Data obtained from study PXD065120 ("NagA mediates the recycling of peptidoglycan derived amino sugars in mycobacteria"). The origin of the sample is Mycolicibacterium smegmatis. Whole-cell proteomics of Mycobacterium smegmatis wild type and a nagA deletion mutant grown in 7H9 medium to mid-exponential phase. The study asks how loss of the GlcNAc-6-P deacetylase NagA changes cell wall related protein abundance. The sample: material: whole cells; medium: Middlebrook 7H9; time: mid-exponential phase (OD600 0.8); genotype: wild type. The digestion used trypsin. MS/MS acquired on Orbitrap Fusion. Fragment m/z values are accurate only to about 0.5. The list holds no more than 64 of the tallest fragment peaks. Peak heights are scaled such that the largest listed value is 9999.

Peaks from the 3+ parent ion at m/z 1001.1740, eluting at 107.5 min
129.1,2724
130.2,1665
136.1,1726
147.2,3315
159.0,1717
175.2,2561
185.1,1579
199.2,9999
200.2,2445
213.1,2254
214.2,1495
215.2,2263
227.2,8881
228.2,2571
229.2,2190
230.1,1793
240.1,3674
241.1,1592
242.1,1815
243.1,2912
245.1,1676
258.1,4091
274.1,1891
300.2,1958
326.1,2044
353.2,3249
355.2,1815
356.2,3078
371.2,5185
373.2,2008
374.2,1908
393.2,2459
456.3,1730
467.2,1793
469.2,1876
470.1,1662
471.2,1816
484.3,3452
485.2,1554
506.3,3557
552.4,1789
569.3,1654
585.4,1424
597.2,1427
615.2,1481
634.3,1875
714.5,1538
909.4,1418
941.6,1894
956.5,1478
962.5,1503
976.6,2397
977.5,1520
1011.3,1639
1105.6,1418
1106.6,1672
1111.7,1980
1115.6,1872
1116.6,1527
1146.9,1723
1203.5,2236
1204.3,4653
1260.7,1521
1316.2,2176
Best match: LLEQILADEETHIDYLETQLQLMDK
ID confidence: confident, 99%
Other contenders: -
PTMs: none
Molecular formula: C132H213N31O46S
Monoisotopic mass: 3000.5002 Da
Share of listed intensity explained: 36%
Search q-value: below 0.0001
Source protein: Bacterioferritin (bfr, I7G9Y1)
Stretches of unproven order: A7-L16, T18-L20, M23-D24
Assignments: 129.1 y1-H2O; 136.1 imm. Y; 147.2 y1; 199.2 a2; 227.2 b2; 245.1 y2-NH3; 356.2 b3; 393.2 y3; 456.3 a4; 467.2 b4-NH3; 484.3 b4; 506.3 y4; 597.2 b5; 634.3 y5; 976.6 y8; 977.5 y8 M+1; 1105.6 y9; 1146.9 y19++